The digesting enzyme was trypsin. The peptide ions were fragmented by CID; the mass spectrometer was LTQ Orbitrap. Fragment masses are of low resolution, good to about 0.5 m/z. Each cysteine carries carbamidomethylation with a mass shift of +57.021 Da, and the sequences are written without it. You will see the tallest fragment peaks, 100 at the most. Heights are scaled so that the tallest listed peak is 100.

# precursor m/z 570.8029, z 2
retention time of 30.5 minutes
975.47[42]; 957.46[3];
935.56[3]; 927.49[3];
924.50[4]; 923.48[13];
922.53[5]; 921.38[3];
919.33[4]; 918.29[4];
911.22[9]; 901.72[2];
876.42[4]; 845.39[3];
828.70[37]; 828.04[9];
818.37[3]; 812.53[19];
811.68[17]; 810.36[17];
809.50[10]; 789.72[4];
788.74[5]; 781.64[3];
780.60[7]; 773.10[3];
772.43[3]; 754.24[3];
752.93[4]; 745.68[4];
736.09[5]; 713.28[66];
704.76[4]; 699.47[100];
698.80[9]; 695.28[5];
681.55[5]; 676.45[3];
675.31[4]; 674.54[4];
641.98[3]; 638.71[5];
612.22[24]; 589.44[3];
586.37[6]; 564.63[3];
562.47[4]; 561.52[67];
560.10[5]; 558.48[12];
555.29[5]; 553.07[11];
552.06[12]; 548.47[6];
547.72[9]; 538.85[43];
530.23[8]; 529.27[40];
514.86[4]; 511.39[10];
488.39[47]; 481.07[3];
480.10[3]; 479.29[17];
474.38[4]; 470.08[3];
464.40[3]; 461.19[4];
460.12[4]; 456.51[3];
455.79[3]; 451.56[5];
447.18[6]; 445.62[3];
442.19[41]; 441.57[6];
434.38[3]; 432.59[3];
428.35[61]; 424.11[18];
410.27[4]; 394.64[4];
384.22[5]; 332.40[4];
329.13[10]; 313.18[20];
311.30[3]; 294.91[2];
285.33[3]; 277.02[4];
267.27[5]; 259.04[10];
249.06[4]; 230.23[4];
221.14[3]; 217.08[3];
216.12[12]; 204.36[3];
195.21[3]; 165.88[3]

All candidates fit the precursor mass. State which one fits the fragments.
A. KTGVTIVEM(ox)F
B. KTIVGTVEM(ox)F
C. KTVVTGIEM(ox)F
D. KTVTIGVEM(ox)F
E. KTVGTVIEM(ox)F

C (KTVVTGIEM(ox)F).

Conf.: confident, 99%
Interpreted peaks: 313.18 [y2], 442.19 [y3], 555.29 [y4], 612.22 [y5], 713.28 [y6], 812.53 [y7], 230.23 [b2], 329.13 [b3], 428.35 [b4], 529.27 [b5], 586.37 [b6], 699.47 [b7], 828.70 [b8], 975.47 [b9], 488.39 [b9^2], 424.11 [y3-H2O], 311.30 [b3-H2O], 410.27 [b4-H2O], 511.39 [b5-H2O], 681.55 [b7-H2O], 810.36 [b8-H2O], 957.46 [b9-H2O], 558.48 [a6], 561.52 [precursor-H2O^2], 530.23 [b5 isotope]